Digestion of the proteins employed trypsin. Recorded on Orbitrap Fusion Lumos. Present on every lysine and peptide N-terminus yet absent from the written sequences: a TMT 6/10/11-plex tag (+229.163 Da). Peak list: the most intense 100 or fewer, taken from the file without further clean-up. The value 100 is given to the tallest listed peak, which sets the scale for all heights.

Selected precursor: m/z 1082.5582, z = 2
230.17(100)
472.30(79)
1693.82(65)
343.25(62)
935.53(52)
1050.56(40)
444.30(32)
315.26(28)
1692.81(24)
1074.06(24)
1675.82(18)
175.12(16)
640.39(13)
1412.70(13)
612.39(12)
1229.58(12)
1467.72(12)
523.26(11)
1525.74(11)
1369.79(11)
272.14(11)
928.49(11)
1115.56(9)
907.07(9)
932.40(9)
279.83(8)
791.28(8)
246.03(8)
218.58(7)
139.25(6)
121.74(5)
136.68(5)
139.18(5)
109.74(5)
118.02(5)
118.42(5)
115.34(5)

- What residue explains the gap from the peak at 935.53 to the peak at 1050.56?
  A gap of 115.03 fits aspartate (D), residue mass 115.03.

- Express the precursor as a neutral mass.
  (m/z − 1.00728) × 2 = 2163.102 Da.

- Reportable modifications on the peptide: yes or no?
  No reportable modification.

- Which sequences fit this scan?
  LEPAGSGSADDLSVLYANR
Confidence in the match: 0.99
Not ruled out: none found

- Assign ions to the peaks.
  whole tag (230.17), b2 (472.30), b1 (343.25), y8 (935.53), y9 (1050.56), a2 (444.30), a1 (315.26), y17 (1692.81), y1 (175.12), b4 (640.39), a4 (612.39), b11 (1229.58), y14 (1467.72), y4 (523.26), y2-NH3 (272.14), b8 (928.49)

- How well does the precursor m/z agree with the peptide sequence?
  Taking 1082.5578 as the calculated m/z, the error equals +0.4 ppm.